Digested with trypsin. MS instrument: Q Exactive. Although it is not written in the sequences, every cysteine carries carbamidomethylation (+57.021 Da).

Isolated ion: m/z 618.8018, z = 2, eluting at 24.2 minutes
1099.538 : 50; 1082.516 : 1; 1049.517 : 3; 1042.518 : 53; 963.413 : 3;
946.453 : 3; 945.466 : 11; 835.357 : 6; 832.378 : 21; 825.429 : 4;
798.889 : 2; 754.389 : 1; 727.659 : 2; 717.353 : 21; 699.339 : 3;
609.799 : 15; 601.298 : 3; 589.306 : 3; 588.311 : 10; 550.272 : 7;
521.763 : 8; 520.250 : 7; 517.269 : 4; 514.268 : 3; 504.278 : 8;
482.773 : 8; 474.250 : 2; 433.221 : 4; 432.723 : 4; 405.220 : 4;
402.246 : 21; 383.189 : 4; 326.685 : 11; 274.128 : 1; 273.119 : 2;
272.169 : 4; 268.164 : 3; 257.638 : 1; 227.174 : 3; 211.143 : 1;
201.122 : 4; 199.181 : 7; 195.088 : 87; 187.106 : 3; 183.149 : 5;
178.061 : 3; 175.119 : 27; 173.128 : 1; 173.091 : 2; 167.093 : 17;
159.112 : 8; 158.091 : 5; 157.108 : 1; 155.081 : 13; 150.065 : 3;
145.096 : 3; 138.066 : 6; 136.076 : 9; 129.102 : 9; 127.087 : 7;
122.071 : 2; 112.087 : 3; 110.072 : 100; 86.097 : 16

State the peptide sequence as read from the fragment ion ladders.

Neutral precursor mass: 1235.589 Da, from m/z 618.8018 at charge 2+.

Take water plus a proton (19.018) as the start and read the y series from the C-terminus:
y1 175.119: +156.101 = R
y3 402.246: +227.127 = a gap (could be A + R, or L/I + N, or Q + V, in either order)
y4 517.269: +115.023 = D
y5 588.311: +71.042 = A
y6 717.353: +129.042 = E
y7 832.378: +115.025 = D
y8 945.466: +113.088 = L/I
y9 1042.518: +97.052 = P
y10 1099.538: +57.020 = G
Delta (MH+ - last y): 137.06 = H

b series read N-terminus first; origin at a proton (1.007):
b2 195.088: +194.081 = a gap (could be G + H, in either order)
b4 405.220: +210.132 = a gap (could be L/I + P, in either order)
b5 520.250: +115.030 = D
b? 835.357: +315.107 = a gap (could be E + W, in either order)
b? 963.413: +128.056 = Q
From: last b ion; to: whole peptide (MH+ - H2O); difference: 255.17 = a gap (could be R + V, in either order)

Between the cleavages of b 963.413 and y 175.119, by the precursor mass: 99.07 = V

We match the spectrum to HGPLDEADQVR, calculated mass 1235.589 Da. These steps cannot tell L from I.

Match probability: 0.99
Peak labels: 86.097 [L/I immonium] | 110.072 [H immonium] | 112.087 [R-NH3 immonium] | 127.087 [int GP-CO] | 155.081 [int GP] | 157.108 [y1-H2O] | 158.091 [y1-NH3] | 167.093 [a2] | 175.119 [y1] | 183.149 [int PL-CO] | 195.088 [b2] | 211.143 [int PL] | 268.164 [int GPL] | 274.128 [b3-H2O] | 383.189 [int GPLD] | 402.246 [y3] | 405.220 [b4] | 517.269 [y4] | 520.250 [b5] | 521.763 [y9++] | 550.272 [y10++] | 588.311 [y5] | 609.799 [parent-H2O++] | 699.339 [y6-H2O] | 717.353 [y6] | 832.378 [y7] | 835.357 [b8] | 945.466 [y8] | 963.413 [b9] | 1042.518 [y9] | 1082.516 [y10-NH3] | 1099.538 [y10]